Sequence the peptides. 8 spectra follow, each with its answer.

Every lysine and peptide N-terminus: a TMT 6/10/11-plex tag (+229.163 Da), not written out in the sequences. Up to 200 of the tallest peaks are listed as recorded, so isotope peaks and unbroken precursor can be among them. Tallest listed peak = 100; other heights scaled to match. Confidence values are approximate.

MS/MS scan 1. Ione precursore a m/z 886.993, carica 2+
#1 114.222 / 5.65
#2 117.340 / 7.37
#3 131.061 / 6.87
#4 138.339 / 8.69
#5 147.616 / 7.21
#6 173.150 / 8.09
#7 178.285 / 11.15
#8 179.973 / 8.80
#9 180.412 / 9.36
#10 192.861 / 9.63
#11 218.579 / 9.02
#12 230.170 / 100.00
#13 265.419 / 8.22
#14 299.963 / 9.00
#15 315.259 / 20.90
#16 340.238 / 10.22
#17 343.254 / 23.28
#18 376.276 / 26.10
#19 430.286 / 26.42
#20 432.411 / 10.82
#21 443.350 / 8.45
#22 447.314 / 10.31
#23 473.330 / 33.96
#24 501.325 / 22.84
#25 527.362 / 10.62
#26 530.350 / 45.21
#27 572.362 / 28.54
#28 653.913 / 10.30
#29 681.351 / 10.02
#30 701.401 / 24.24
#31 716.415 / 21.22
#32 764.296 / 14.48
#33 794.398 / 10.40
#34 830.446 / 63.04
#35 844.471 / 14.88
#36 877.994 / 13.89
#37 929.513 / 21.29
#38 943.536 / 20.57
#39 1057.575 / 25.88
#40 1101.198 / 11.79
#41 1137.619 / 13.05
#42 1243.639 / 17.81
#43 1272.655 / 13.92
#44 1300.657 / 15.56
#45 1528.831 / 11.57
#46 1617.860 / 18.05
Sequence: LSAAEEVQGEGPK
Chance of being right: 99%
Peak assignments: 376.28 y1 | 473.33 y2 | 530.35 y3 | 716.42 y5 | 844.47 y6 | 943.54 y7 | 1272.66 y10 | 343.25 b1 | 430.29 b2 | 501.33 b3 | 572.36 b4 | 701.40 b5 | 830.45 b6 | 929.51 b7 | 1057.58 b8 | 1243.64 b10 | 1300.66 b11 | 315.26 a1 | 877.99 prec-H2O++ | 230.17 whole tag

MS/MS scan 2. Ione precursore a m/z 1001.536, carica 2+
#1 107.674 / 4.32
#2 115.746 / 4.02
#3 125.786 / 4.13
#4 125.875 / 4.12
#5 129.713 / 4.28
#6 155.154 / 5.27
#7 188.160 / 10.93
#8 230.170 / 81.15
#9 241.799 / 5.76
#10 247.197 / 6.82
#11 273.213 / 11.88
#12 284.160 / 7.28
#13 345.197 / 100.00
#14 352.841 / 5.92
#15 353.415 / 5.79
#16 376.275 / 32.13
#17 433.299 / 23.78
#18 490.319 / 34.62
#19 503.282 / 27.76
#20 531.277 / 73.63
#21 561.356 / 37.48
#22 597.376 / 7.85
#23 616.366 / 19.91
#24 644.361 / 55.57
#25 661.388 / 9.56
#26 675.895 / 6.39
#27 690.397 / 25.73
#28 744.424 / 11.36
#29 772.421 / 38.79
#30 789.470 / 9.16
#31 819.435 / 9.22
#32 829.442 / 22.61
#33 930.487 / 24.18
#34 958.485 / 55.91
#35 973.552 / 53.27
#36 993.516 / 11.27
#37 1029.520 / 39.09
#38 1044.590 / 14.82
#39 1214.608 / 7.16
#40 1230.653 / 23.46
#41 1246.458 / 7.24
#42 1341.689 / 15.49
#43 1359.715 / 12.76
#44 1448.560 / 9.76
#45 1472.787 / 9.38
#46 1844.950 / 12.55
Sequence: DWLQGEAPSVEAGGK
Chance of being right: 99%
Peak assignments: 376.28 y1 | 433.30 y2 | 490.32 y3 | 561.36 y4 | 690.40 y5 | 789.47 y6 | 973.55 y8 | 1044.59 y9 | 1230.65 y11 | 345.20 b1 | 531.28 b2 | 644.36 b3 | 772.42 b4 | 829.44 b5 | 958.49 b6 | 1029.52 b7 | 1341.69 y12-NH3 | 503.28 a2 | 616.37 a3 | 744.42 a4 | 930.49 a6 | 284.16 int PSV | 230.17 whole tag

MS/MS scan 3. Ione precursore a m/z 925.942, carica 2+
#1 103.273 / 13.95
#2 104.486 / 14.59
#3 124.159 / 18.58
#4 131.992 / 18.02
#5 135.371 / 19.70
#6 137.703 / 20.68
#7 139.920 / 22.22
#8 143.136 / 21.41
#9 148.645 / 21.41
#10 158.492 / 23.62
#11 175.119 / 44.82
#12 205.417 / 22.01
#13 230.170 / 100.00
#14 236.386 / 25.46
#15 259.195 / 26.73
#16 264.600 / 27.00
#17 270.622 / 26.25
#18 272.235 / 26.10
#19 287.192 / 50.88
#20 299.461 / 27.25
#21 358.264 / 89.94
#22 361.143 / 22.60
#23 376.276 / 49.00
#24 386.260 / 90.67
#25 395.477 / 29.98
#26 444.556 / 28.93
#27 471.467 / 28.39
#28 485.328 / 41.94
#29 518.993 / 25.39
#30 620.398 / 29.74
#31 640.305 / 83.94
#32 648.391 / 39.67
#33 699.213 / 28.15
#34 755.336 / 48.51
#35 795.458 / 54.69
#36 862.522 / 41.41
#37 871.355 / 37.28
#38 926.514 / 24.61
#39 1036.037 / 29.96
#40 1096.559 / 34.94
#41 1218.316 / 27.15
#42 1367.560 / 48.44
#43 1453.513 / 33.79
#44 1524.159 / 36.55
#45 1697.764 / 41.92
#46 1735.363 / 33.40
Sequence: GVVYFADDDNTYSR
Chance of being right: 99%
Peak assignments: 175.12 y1 | 640.31 y5 | 755.34 y6 | 287.19 b1 | 386.26 b2 | 485.33 b3 | 648.39 b4 | 795.46 b5 | 1096.56 b8 | 259.20 a1 | 358.26 a2 | 620.40 a4 | 230.17 whole tag

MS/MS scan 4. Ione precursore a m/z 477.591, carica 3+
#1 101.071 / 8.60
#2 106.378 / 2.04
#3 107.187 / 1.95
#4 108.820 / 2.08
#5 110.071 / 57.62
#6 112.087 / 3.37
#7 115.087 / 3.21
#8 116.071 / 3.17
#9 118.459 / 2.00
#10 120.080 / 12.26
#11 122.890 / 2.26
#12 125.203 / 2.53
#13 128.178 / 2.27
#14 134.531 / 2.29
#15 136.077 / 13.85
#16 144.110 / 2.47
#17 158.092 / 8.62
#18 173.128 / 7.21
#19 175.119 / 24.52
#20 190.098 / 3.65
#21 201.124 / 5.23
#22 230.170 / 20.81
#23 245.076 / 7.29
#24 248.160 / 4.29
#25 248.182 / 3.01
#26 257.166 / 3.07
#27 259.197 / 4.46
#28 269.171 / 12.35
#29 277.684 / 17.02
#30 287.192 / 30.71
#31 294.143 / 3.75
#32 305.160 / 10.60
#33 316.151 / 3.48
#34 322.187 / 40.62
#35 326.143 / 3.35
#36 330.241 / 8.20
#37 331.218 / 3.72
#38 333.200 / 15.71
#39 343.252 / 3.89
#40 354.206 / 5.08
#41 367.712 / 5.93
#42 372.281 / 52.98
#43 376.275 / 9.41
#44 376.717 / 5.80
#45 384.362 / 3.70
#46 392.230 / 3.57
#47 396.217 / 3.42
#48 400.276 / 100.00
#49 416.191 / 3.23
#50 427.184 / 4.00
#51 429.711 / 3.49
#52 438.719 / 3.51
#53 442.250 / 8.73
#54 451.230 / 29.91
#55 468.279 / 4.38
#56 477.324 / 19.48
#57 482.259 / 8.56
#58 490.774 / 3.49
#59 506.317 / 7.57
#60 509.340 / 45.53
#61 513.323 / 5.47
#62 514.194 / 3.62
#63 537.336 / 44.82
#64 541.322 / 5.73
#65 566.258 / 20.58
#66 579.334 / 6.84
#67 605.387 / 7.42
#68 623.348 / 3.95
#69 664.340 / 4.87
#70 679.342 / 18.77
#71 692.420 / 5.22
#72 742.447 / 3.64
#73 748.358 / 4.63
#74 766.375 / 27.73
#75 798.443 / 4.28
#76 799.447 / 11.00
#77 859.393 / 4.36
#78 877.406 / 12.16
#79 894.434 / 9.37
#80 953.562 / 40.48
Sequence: GLHQSIDEFR
Chance of being right: 99%
Peak assignments: 175.12 y1 | 322.19 y2 | 451.23 y3 | 566.26 y4 | 679.34 y5 | 766.38 y6 | 894.43 y7 | 287.19 b1 | 400.28 b2 | 537.34 b3 | 269.17 b3++ | 333.20 b4++ | 376.72 b5++ | 490.77 b7++ | 158.09 y1-NH3 | 305.16 y2-NH3 | 748.36 y6-H2O | 877.41 y7-NH3 | 438.72 y7-H2O++ | 367.71 b5-H2O++ | 482.26 b7-NH3++ | 259.20 a1 | 372.28 a2 | 509.34 a3 | 173.13 int SI-CO | 201.12 int SI | 245.08 int DE | 316.15 int SID | 101.07 immonium Q | 110.07 immonium H | 112.09 immonium R-NH3 | 120.08 immonium F | 230.17 whole tag

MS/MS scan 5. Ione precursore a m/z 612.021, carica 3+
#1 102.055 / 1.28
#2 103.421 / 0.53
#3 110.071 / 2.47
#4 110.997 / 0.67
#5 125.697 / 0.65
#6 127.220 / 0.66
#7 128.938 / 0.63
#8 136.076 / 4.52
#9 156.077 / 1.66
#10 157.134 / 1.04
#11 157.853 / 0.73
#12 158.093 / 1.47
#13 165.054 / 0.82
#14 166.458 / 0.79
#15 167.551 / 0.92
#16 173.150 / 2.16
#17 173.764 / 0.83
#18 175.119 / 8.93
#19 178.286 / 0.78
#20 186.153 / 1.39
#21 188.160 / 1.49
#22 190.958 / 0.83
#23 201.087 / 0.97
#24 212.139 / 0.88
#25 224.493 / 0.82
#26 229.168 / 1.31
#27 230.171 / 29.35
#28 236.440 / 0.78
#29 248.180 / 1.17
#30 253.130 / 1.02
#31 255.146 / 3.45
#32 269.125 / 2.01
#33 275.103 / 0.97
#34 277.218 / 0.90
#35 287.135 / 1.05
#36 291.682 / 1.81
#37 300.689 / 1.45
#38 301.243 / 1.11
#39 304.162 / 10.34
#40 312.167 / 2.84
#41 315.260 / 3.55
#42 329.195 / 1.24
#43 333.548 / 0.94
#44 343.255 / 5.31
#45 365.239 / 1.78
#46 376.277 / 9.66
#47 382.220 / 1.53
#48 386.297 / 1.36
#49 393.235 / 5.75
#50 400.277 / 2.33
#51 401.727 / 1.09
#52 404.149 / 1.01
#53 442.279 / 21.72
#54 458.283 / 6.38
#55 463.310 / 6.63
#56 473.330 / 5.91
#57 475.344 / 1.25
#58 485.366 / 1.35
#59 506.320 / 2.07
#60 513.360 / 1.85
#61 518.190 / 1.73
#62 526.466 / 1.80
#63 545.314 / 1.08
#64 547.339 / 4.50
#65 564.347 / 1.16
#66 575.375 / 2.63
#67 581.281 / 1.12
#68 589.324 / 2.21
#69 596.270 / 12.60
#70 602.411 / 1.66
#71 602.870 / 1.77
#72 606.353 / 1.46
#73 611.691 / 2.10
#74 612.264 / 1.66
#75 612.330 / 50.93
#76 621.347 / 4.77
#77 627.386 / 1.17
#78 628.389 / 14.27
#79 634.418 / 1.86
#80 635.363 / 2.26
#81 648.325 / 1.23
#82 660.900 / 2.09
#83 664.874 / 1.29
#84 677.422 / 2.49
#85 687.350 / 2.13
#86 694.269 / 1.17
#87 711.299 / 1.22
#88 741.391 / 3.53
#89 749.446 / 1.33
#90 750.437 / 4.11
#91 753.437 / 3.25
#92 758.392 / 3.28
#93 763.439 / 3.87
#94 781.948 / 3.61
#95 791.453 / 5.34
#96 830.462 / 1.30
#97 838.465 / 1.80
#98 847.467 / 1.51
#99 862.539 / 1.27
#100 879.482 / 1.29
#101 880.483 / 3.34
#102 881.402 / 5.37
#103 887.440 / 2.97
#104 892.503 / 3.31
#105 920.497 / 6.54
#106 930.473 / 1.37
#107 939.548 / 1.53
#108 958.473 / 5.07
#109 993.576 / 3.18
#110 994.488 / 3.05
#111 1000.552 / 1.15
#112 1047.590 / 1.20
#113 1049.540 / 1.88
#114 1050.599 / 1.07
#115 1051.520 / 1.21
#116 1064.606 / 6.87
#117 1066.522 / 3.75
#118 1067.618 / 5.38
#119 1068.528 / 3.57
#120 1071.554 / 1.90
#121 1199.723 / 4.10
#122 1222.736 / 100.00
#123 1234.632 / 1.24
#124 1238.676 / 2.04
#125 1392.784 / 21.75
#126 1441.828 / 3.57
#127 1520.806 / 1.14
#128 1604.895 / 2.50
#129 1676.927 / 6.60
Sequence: YLETKPSDLGPR
Chance of being right: 99%
Peak assignments: 175.12 y1 | 329.20 y3 | 442.28 y4 | 741.39 y7 | 664.87 y10++ | 1441.83 y11 | 393.24 b1 | 506.32 b2 | 635.36 b3 | 547.34 b5++ | 1392.78 b8 | 753.44 b9++ | 781.95 b10++ | 158.09 y1-NH3 | 255.15 y2-NH3 | 312.17 y3-NH3 | 365.24 a1 | 606.35 prec-NH3+++ | 102.06 immonium E | 136.08 immonium Y | 230.17 whole tag

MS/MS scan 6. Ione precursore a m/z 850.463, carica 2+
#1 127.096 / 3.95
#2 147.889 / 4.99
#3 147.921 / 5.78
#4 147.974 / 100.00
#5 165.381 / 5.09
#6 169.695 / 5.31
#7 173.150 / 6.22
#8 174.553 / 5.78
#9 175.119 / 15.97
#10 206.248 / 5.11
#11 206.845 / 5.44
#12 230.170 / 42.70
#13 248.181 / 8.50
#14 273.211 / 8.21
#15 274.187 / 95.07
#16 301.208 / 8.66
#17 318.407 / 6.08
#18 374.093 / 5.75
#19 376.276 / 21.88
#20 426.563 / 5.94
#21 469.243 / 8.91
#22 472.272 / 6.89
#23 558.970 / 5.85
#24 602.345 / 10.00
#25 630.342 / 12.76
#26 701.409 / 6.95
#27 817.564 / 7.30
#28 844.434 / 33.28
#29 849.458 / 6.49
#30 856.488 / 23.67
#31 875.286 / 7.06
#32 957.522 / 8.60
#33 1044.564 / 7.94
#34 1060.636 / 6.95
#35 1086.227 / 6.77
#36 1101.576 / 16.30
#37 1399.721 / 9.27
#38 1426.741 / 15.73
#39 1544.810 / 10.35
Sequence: AGNGTVDISGLPDVR
Chance of being right: 99%
Peak assignments: 175.12 y1 | 274.19 y2 | 856.49 y8 | 1399.72 y14 | 301.21 b1 | 472.27 b3 | 630.34 b5 | 844.43 b7 | 957.52 b8 | 1044.56 b9 | 1101.58 b10 | 1426.74 b13 | 469.24 y4-NH3 | 273.21 a1 | 602.35 a5 | 230.17 whole tag

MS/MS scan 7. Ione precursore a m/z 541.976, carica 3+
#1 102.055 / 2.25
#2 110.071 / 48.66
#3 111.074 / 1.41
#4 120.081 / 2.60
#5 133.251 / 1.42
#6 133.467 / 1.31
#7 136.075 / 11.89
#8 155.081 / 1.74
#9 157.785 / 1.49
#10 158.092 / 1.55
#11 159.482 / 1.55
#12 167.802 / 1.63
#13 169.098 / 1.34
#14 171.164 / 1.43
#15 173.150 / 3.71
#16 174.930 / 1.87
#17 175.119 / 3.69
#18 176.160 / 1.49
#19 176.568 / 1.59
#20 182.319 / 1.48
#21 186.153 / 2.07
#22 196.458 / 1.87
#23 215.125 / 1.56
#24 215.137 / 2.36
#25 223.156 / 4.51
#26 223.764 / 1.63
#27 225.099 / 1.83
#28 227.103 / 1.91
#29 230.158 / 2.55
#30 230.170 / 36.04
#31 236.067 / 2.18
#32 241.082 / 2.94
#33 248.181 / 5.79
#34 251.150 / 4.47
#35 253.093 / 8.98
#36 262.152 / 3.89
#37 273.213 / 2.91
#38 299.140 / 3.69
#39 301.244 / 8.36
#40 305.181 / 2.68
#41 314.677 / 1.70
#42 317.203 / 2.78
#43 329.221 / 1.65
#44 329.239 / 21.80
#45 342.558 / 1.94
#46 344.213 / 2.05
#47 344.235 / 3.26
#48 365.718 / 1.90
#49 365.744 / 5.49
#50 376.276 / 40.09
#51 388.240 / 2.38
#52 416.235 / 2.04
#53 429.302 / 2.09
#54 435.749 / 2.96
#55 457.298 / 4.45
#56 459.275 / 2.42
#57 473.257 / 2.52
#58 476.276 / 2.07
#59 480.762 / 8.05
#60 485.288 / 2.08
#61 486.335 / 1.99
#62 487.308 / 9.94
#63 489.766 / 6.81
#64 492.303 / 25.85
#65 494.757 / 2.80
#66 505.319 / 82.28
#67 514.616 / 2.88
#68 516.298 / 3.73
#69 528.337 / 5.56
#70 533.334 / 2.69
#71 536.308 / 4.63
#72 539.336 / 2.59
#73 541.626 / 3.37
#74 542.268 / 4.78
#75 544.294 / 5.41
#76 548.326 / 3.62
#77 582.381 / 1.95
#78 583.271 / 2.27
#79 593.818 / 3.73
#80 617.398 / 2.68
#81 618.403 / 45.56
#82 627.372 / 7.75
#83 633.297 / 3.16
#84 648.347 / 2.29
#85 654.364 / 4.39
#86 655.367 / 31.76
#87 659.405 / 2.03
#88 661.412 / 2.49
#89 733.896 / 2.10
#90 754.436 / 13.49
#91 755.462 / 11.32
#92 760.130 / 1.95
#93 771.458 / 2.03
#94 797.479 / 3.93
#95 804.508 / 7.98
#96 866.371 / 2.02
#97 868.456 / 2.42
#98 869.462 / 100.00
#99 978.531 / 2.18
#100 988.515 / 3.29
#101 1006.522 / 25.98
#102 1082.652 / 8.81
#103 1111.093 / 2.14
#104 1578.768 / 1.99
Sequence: VYYVDHIEK
Chance of being right: 99%
Peak assignments: 376.28 y1 | 505.32 y2 | 618.40 y3 | 755.46 y4 | 435.75 y5++ | 485.29 y6++ | 648.35 y8++ | 329.24 b1 | 492.30 b2 | 655.37 b3 | 754.44 b4 | 869.46 b5 | 1006.52 b6 | 487.31 y2-H2O | 476.28 y6-H2O++ | 988.52 b6-H2O | 494.76 b6-H2O++ | 301.24 a1 | 627.37 a3 | 978.53 a6 | 223.16 int HI-CO | 225.10 int DH-CO | 251.15 int HI | 253.09 int DH | 102.06 immonium E | 110.07 immonium H | 136.08 immonium Y | 230.17 whole tag | 111.07 immonium H isotope

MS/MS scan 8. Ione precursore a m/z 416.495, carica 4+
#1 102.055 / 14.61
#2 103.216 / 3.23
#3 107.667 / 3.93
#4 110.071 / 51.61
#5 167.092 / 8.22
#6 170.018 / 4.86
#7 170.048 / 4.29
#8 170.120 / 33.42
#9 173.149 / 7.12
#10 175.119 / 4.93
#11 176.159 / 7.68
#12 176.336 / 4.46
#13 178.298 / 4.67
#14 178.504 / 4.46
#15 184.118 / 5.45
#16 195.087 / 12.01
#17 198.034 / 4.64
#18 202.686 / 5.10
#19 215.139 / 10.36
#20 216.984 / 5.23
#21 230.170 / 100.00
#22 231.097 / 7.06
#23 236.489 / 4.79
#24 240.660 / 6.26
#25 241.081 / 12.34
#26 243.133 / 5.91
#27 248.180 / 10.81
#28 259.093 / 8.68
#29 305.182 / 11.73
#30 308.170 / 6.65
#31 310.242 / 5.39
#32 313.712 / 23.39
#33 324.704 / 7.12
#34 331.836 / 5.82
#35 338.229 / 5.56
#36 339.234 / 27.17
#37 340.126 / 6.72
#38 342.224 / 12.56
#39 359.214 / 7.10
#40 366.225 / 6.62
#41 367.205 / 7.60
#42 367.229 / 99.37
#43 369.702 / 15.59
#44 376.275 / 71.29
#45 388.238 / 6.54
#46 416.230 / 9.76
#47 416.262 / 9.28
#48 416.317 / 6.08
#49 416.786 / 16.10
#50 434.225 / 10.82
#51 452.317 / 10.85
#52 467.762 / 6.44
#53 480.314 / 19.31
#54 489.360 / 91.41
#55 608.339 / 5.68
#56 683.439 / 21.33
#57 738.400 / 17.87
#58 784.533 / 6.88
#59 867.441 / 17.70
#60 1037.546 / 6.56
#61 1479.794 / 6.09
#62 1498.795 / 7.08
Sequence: HLEEELGHLK
Chance of being right: 99%
Peak assignments: 376.28 y1 | 489.36 y2 | 313.71 y3++ | 683.44 y4 | 342.22 y4++ | 367.23 b1 | 184.12 b1++ | 480.31 b2 | 240.66 b2++ | 305.18 b3++ | 738.40 b4 | 369.70 b4++ | 867.44 b5 | 434.23 b5++ | 1037.55 b7 | 339.23 a1 | 452.32 a2 | 167.09 int GH-CO | 195.09 int GH | 215.14 int LE-CO | 231.10 int EE-CO | 241.08 int EE-H2O | 243.13 int LE | 259.09 int EE | 308.17 int LGH | 102.06 immonium E | 110.07 immonium H | 230.17 whole tag

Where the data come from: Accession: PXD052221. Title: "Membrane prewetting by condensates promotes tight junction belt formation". This one is from Canis lupus familiaris. Proteolysis: trypsin. Tandem mass spectra were obtained on Orbitrap Fusion Lumos.